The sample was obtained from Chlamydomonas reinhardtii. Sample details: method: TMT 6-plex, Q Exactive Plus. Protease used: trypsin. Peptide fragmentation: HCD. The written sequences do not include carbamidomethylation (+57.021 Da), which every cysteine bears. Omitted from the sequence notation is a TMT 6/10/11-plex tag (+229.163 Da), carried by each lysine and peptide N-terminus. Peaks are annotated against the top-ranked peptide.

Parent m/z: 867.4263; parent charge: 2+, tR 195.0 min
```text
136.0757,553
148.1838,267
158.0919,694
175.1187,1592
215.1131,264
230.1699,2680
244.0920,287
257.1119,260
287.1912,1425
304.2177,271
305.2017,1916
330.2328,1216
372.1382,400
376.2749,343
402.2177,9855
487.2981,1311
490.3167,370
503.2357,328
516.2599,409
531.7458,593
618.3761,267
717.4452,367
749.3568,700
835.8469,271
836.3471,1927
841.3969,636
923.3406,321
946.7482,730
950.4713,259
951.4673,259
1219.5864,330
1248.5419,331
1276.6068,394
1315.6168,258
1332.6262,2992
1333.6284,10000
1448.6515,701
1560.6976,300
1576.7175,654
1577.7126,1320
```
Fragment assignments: 175.1187 [y(1) +R] | 487.2981 [y(5)] | 950.4713 [y(10)] | 1332.6262 [y(16)] | 287.1912 [b(1) +G] | 402.2177 [b(2) +D] | 516.2599 [b(4) +GG] | 841.3969 [b(9)] | 158.0919 [y(1)-NH3] | 215.1131 [y(2)-NH3] | 244.0920 [int GGE] | 136.0757 [immonium Y] | 230.1699 [intact tag] | 951.4673 [y(10) iso1]
Match: GDGGPGGGGYGGEALAGR (prob. 90%)
Chemical formula: C69[13C]4H113N22[15N]O26; Monoisotopic mass: 1732.8332 Da; Cleavages seen: 7 of 17; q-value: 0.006; Source protein: Uncharacterized protein (CHLRE_01g025600v5, A0A2K3E6D0); Neutral mass: 1732.838 Da